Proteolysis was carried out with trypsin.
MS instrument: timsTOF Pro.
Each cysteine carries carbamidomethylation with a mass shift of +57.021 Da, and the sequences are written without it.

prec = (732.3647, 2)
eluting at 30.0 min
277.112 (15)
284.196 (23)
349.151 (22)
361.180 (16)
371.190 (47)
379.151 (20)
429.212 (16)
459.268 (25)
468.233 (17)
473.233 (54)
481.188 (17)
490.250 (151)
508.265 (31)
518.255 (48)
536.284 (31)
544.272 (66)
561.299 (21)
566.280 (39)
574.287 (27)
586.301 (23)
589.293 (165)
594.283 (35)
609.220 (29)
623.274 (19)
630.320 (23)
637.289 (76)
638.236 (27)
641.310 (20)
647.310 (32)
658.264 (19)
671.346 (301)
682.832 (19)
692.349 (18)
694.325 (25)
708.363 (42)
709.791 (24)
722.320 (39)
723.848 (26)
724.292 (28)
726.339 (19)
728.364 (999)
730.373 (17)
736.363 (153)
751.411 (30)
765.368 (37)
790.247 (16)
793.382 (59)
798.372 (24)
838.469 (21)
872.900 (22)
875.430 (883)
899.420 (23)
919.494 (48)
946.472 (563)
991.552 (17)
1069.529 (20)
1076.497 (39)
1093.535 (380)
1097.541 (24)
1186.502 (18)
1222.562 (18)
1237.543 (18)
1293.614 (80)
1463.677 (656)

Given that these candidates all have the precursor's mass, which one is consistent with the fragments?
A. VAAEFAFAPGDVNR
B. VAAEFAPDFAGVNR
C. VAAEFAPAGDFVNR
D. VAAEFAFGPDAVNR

D.

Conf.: 99%
Labelled peaks:
459.27,y4
574.29,y5
671.35,y6
728.36,y7
875.43,y8
946.47,y9
1093.54,y10
1293.61,y12
647.31,y12^2
682.83,y13^2
371.19,b4
518.26,b5
589.29,b6
736.36,b7
793.38,b8
1076.50,b11
429.21,y8-H2O^2
561.30,a6
708.36,a7
723.85,p-NH3^2